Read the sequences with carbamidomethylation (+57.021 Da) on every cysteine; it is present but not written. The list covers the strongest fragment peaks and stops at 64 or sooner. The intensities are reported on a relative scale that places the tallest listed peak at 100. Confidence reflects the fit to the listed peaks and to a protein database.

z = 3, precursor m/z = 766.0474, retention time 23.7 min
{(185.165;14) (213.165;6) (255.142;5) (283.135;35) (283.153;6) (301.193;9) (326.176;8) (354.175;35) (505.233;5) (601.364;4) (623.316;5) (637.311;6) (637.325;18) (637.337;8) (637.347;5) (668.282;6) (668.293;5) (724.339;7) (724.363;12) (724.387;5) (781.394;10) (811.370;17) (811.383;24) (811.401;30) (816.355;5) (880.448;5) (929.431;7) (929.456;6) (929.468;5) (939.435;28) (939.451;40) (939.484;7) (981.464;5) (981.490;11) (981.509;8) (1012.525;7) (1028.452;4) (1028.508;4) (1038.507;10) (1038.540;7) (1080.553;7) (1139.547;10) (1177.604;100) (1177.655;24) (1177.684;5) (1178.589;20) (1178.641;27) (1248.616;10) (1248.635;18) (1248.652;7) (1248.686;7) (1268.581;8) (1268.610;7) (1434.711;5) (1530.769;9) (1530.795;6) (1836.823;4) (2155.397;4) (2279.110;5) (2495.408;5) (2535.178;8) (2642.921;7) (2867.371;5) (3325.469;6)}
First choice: IVSDISEGQVETVQSSPTTYR (prob. 0.90)
PTMs: none | Elemental formula: C97H158N26O38 | Calculated mass: 2295.1230 Da | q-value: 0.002
Interpreted peaks:
a2: 185.165
y6-NH3++: 354.175
y5: 637.325
y6: 724.363
y7: 811.401
b9: 929.456
y8: 939.451
b10: 1028.508
y9: 1038.507
y10: 1139.547
y11: 1268.610

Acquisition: The enzyme used for digestion was trypsin. Instrument: TripleTOF 6600.